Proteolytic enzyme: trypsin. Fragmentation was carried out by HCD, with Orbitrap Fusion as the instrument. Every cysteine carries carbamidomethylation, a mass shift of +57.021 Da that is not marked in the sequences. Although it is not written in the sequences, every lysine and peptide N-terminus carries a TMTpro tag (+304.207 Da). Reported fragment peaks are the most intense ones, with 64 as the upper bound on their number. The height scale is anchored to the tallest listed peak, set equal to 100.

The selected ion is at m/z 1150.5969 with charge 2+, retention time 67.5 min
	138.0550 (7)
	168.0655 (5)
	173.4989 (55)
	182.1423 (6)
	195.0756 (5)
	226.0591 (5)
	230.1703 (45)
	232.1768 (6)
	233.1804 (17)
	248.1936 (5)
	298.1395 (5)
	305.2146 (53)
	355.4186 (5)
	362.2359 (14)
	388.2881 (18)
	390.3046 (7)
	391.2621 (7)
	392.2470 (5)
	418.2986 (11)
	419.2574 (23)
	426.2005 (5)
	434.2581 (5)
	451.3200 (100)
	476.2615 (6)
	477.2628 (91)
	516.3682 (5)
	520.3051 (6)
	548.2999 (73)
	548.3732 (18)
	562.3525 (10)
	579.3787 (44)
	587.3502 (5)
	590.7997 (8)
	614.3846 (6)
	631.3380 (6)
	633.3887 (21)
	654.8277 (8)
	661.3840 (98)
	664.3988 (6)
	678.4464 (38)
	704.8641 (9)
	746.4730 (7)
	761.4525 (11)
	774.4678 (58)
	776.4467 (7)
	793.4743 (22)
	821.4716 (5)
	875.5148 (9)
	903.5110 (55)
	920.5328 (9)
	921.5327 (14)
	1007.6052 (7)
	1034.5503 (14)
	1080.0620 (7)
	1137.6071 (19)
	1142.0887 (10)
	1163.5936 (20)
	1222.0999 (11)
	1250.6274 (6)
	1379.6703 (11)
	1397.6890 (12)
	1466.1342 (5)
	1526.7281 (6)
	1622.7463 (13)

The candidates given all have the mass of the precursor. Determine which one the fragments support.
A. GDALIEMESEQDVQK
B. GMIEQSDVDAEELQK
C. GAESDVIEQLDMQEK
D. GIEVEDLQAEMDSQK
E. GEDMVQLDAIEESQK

A = GDALIEMESEQDVQK.

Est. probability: 0.99
Labelled peaks:
305.21 cleaved tag
362.24 b1
451.32 y1
477.26 b2
520.31 a3
548.30 b3
562.35 y2-NH3
579.38 y2
633.39 a4
661.38 b4
678.45 y3
746.47 a5
774.47 b5
776.45 y4-NH3
793.47 y4
875.51 a6
903.51 b6
921.53 y5
1034.55 b7
1137.61 y7
1142.09 precursor-NH3++
1163.59 b8
1250.63 b9
1379.67 b10
1397.69 y9
1526.73 y10
1622.75 b12